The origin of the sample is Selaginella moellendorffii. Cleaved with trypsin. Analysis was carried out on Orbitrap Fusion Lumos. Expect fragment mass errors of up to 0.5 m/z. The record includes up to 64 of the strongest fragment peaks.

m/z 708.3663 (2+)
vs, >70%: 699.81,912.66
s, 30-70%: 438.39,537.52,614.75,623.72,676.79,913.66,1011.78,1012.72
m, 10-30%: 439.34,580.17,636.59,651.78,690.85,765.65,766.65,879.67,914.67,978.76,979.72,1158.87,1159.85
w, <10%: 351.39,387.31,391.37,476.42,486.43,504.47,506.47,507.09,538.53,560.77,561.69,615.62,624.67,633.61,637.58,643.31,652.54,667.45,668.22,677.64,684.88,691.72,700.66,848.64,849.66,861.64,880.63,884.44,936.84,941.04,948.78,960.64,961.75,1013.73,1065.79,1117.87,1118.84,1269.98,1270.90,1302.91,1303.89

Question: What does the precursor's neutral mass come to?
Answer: The expression (m/z − 1.00728) × 2 evaluates to 1414.718 Da.

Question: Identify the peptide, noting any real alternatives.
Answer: LGSFVM[Oxidation]EVVSGFK [0.99]

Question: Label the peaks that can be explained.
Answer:
351.39 → y3
387.31 → b4-H2O
438.39 → y4
439.34 → y4 M+1
476.42 → a5
486.43 → b5-H2O
504.47 → b5
506.47 → y9²⁺
537.52 → y5
538.53 → y5 M+1
580.17 → y10²⁺
614.75 → y11-H2O²⁺
623.72 → y11²⁺
633.61 → b6-H2O
636.59 → y6
637.58 → y6 M+1
699.81 → p-H2O²⁺
765.65 → y7
766.65 → y7 M+1
861.64 → b8-H2O
879.67 → b8
880.63 → b8 M+1
912.66 → y8
913.66 → y8 M+1
960.64 → b9-H2O
961.75 → b9-H2O M+1
978.76 → b9
979.72 → b9 M+1
1011.78 → y9
1012.72 → y9 M+1
1065.79 → b10
1158.87 → y10
1269.98 → b12
1270.90 → b12 M+1
1302.91 → y12